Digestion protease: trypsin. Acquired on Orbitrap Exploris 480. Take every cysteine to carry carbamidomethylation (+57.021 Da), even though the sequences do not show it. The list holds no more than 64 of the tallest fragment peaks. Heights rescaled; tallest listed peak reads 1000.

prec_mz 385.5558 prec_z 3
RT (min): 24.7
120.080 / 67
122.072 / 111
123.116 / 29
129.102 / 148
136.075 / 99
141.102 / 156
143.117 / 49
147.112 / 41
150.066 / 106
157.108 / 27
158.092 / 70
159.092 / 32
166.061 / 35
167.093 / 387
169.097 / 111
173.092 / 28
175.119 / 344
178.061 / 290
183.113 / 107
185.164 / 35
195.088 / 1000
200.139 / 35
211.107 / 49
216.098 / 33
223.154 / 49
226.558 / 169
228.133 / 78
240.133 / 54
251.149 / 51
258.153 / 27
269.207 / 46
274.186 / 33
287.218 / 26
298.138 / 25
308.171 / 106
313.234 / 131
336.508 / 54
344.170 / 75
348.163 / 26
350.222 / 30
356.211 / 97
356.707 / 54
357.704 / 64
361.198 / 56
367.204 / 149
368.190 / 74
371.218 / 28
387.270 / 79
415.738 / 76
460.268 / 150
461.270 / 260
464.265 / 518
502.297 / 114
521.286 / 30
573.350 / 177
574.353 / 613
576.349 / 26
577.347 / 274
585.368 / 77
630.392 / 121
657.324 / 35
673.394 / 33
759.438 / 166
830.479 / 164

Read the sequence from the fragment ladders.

A precursor at m/z 385.5558 with charge 3+ means a neutral mass of 1153.646 Da.

y series from the C-terminal end, starting value H2O + H+ (19.018):
y1 175.119: +156.101 = R
y2 274.186: +99.067 = V
y3 387.270: +113.084 = L/I
y4 502.297: +115.027 = D
y5 630.392: +128.095 = K
y6 759.438: +129.046 = E
Step from the last y ion to MH+: 395.21 = residues left unassigned

These steps get as far as [395.21 Da]EKDLVR, leaving the gaps open. Mass does not tell L from I, so L stands for either.

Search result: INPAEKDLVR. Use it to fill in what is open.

- INPA: calculated 395.217, observed 395.21
The whole peptide comes to 1153.646 Da, against 1153.646 measured.

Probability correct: 99%
Fragment ions: 464.27 -> y8++, 175.12 -> y1+, 759.44 -> y6+, 630.39 -> y5+, 502.30 -> y4+, 387.27 -> y3+, 228.13 -> b2+, 415.74 -> y7++, 158.09 -> y1-NH3+, 211.11 -> b2-NH3+, 200.14 -> a2+, 274.19 -> y2+, 521.29 -> y9++, 371.22 -> y6-H2O++, 157.11 -> y1-H2O+, 298.14 -> int(PAE)